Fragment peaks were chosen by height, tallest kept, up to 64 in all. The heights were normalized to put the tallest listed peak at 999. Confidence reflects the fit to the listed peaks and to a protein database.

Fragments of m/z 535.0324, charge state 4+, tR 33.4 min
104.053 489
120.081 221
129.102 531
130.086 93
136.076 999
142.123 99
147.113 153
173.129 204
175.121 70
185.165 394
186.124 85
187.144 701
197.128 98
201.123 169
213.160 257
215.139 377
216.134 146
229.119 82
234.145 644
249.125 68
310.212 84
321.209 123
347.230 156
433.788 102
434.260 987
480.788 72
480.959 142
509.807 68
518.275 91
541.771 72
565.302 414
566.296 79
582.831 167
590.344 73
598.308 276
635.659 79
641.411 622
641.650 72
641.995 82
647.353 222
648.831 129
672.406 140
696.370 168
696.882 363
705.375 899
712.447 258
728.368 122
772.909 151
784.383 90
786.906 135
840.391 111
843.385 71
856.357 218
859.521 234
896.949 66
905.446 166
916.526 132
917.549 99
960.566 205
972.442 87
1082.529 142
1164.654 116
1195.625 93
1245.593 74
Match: LTLGGKPLHTFEDYMSISK (prob. 0.99)
Modifications: none
Monoisotopic mass: 2136.0925 Da
Precursor error: +3.7 ppm
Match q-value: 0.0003
Organism: Cellulophaga lytica
Observed mass: 2136.100 Da
Cleavage: one end was not made by the enzyme
Residues the ladder does not order: L1-T2, G4-K6, P7-H9
Annotated peaks: immonium M 104.05, immonium F 120.08, y1-H2O 129.10, y1-NH3 130.09, immonium Y 136.08, y1 147.11, int(SI-CO) 173.13, int(GK) 186.12, a2 187.14, b2-H2O 197.13, int(SI) 201.12, b2 215.14, y2-H2O 216.13, y2 234.15, int(TF) 249.13, b3-H2O 310.21, y3 347.23, y4 434.26, b10^2+ 509.81, y5 565.30, b13-H2O^2+ 696.37, b13^2+ 705.38, y6 728.37, y13^2+ 784.38, b14^2+ 786.91, y7 843.39, y16^2+ 905.45, b9 917.55, y8 972.44

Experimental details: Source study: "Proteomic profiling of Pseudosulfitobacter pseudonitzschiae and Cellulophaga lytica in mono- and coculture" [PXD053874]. Species listed for the study: Cellulophaga lytica and Pseudosulfitobacter pseudonitzschiae. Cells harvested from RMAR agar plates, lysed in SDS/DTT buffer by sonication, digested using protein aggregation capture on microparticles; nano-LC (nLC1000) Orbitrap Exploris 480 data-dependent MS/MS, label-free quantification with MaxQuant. Experimental condition: material: cells from agar colonies; medium: RMAR agar (1.2% agar). Proteins were subjected to digestion with trypsin. Note that the data were acquired on Orbitrap Exploris 480 with HCD fragmentation.